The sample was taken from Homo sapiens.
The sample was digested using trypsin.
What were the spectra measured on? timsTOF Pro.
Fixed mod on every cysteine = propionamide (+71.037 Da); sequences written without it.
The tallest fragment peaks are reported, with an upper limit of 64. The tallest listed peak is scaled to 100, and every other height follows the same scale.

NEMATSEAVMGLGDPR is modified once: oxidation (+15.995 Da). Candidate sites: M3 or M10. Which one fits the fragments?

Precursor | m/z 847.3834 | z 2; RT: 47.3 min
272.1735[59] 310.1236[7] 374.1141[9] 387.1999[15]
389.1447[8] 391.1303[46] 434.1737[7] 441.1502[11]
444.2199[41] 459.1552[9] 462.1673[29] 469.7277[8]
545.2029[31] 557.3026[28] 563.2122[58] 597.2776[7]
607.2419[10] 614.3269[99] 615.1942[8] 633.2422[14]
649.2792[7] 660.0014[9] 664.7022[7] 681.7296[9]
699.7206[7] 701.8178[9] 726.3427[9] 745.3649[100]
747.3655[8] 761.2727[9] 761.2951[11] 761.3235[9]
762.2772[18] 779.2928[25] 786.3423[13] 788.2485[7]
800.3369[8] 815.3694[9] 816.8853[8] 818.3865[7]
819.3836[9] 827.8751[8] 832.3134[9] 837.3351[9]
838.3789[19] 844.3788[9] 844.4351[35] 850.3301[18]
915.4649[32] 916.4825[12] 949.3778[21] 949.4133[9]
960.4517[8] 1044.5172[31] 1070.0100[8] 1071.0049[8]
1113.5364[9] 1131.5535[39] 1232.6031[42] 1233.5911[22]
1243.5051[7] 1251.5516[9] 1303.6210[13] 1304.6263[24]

M3 carries the modification: NEM[+15.9949]ATSEAVMGLGDPR. b3 at 391.1303, b5 at 563.2122 and y7 at 745.3649 can be matched with the modification on M3, but not with it on M10.

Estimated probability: 0.99
Fragment assignments: y2 at 272.1735 | y3 at 387.1999 | b3 at 391.1303 | a4 at 434.1737 | y4 at 444.2199 | b4 at 462.1673 | b5-H2O at 545.2029 | y5 at 557.3026 | b5 at 563.2122 | y6 at 614.3269 | y7 at 745.3649 | b7-H2O at 761.2727 | b7 at 779.2928 | b8-H2O at 832.3134 | p-H2O 2+ at 838.3789 | y8 at 844.4351 | b8 at 850.3301 | y9 at 915.4649 | b9 at 949.3778 | y10 at 1044.5172 | y11-H2O at 1113.5364 | y11 at 1131.5535 | y12 at 1232.6031 | y13 at 1303.6210